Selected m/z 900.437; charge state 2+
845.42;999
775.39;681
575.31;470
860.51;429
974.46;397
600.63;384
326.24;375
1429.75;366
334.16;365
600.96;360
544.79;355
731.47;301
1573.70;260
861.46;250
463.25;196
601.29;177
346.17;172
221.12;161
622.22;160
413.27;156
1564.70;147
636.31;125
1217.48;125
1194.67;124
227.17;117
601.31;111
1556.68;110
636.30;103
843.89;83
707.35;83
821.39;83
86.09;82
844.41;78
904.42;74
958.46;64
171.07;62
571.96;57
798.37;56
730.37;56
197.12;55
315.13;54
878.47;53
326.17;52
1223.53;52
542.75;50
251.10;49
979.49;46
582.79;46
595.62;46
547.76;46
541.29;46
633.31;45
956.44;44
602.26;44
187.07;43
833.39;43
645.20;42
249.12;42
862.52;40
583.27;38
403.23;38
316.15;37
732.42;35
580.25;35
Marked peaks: b2 (227.17), b3 (326.24), b11(2+) (582.79), y5 (636.31), y6 (707.35), y7 (821.39), y15(2+) (843.89), b9 (979.49), y11 (1223.53), y14-17 (1556.68), y14 (1573.70)
Best match: ILVNHGESENAQDFAR [90%]
Calculated mass: 1798.8598 Da
Matched intensity: 14%
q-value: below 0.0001
Taxon: Cuniculiplasma divulgatum
Order not shown by the fragments: N4-H5, G6-E9, Q12-R16

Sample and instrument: Source species: Cuniculiplasma divulgatum. Recorded for this sample: strain: S5 (JCM 30642T); material: cells; medium: modified DSMZ medium 88. Proteolysis: trypsin.